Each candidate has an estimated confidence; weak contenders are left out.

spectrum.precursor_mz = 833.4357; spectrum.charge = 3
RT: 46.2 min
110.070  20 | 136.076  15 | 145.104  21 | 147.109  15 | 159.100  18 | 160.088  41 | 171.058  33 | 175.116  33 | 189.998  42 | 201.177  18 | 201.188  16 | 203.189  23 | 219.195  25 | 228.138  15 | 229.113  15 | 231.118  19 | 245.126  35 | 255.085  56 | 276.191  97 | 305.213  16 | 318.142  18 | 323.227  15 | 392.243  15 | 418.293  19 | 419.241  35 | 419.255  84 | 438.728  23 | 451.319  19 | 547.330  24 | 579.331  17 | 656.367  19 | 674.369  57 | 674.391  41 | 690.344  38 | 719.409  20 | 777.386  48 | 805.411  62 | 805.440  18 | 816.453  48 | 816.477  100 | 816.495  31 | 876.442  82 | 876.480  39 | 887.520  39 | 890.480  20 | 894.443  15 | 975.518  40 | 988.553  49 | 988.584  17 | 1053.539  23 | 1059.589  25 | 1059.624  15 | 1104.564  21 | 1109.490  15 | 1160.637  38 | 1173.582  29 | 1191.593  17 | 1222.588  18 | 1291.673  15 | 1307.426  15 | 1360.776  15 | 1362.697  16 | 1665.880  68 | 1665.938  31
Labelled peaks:
175.116,y1+
305.213,intact tag
419.255,b1+
656.367,b4-H2O+
674.369,b4+
719.409,y6+
805.411,b5+
816.477,y7+
876.442,b6+
887.520,y8+
975.518,b7+
988.553,y9+
1059.589,y10+
1104.564,b8+
1160.637,y11+
1173.582,b9-H2O+
1191.593,b9+
Best hit: [+304.2054]-NPSAMAVESFTATAPFVQIGR
Est. probability: 0.99
Competing matches: none
PTMs: an iTRAQ 8-plex tag on the N-terminus; Calculated monoisotopic mass: 2497.2942 Da; Precursor mass error: -3.6 ppm; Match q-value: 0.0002; Organism: Mus musculus; Order not fixed by the main ion series: P2-A4, F16-G20

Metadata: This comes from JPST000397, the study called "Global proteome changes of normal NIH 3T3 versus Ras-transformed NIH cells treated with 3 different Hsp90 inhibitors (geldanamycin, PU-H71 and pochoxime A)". organism=Mus musculus. Sample details: material: cultured fibroblast cells; time: 24 h treatment; medium: DMEM with 10% fetal bovine serum; mixed in run: normal NIH-3T3 and Ras-transformed NIH-3T3 cells treated with vehicle (DMSO), geldanamycin, PU-H71 or pochoxime A. enzyme=trypsin. Instrument | TripleTOF 5600.